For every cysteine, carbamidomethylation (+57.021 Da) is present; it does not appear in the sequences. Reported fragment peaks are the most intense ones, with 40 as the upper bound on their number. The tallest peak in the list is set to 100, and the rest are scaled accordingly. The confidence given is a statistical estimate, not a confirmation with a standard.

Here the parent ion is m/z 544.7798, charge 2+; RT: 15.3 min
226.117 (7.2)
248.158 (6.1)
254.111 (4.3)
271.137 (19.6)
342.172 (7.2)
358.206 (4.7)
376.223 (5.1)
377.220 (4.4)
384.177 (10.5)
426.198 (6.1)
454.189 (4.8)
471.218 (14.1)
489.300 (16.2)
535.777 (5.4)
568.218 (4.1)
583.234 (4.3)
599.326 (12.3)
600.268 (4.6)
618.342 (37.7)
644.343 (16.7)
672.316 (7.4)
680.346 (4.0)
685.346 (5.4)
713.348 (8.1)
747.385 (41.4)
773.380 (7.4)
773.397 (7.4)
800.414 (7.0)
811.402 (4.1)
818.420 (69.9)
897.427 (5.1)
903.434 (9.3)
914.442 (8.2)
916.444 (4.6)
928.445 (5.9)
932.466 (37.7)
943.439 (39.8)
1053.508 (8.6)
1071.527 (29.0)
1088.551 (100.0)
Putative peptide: [Formyl]-KNAEELQTK (confidence 85%); or K[Formyl]NAEELQTK (confidence 5%)
Localization is not certain.
Mods: formylation on the N-terminus
Calculated mass: 1087.5510 Da
Bonds covered: 7 of 8
Organism: Mus musculus
Residues whose order the peaks leave open: T8-K9
Assignments for the first candidate: y2 (248.158), b2-17 (254.111), b2 (271.137), b3 (342.172), y3-18 (358.206), y3 (376.223), b4-17 (454.189), b4 (471.218), y4 (489.300), p-18^2 (535.777), b5-17 (583.234), b5 (600.268), y5 (618.342), a6 (685.346), b6 (713.348), y6 (747.385), y7-18 (800.414), y7 (818.420), y8-18 (914.442), y8 (932.466), p (1088.551)

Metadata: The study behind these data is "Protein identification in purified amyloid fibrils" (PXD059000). Sample organism: Mus musculus. Conditions of this sample: health: AL amyloidosis; material: heart; extract: purified amyloid fibrils. Digestion: trypsin. Which instrument? timsTOF Pro 2.